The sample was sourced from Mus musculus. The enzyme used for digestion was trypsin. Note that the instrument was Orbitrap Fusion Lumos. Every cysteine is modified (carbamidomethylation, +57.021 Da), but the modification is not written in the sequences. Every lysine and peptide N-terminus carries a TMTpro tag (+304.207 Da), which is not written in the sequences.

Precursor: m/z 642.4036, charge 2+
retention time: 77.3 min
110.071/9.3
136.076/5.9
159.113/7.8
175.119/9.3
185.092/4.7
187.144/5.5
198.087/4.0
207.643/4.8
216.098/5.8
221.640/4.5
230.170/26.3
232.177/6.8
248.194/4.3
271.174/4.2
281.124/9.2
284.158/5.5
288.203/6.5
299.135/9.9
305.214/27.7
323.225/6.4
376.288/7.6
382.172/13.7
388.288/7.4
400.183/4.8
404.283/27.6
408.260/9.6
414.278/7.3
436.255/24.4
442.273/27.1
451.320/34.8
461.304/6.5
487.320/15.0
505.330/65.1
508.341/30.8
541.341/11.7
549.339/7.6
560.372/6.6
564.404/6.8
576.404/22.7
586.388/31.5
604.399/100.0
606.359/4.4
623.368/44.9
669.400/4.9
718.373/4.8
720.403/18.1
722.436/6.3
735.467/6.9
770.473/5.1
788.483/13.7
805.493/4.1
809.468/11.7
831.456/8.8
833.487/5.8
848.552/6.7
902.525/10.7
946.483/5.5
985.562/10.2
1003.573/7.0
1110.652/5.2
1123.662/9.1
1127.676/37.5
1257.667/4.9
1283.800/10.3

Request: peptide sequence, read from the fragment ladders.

With a charge of 2+, the precursor at m/z 642.4036 amounts to 1282.793 Da as a neutral molecule.

y series, C-terminal end first, starting from the mass of water plus a proton (19.018):
y1 451.320: +432.302 = K(+304.21)
y2 508.341: +57.021 = G
y 735.467: +227.126 = a gap that could be A + R, or L/I + N, or Q + V
y 848.552: +113.085 = L/I
From: last y ion; to: whole peptide (MH+); difference: 435.25 = M with the terminal +304.21

The b-ion series, read from the N-terminus, with a start of 1.007 (one proton):
b1 436.255: +435.248 = M with the terminal +304.21
b2 549.339: +113.084 = L/I
b3 606.359: +57.020 = G
b 833.487: +227.128 = a gap that could be A + R, or L/I + N, or Q + V
From: last b ion; to: whole peptide (MH+ - H2O); difference: 432.30 = K(+304.21)

Between the cleavages of b 606.359 and y 508.341, by the precursor mass: 170.11 = a gap that could be A + V, or G + L/I

Together the steps give MLG<170.11>GK, with each open stretch written as its mass. L stands for leucine or isoleucine, which have the same mass.

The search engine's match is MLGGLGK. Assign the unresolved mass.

Gap 170.11 -> GL (170.106)
The peptide's calculated mass is 1282.793 Da.

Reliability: highly likely, 95%
Fragment annotation:
| m/z | ion |
|---|---|
| 305.21 | cleaved tag |
| 408.26 | a1 |
| 436.26 | b1 |
| 451.32 | y1 |
| 508.34 | y2 |
| 549.34 | b2 |
| 604.40 | y3-NH3 |
| 606.36 | b3 |
| 735.47 | y5 |
| 805.49 | a6 |
| 833.49 | b6 |
| 848.55 | y6 |
| 1283.80 | precursor |
Further peaks fit a co-eluting peptide: HVQPTLDLTEAELR [z=3] - y1 175.12, y2 288.20, b2 541.34, b3 669.40, y6 718.37, y7 831.46, y8 946.48, y11 1257.67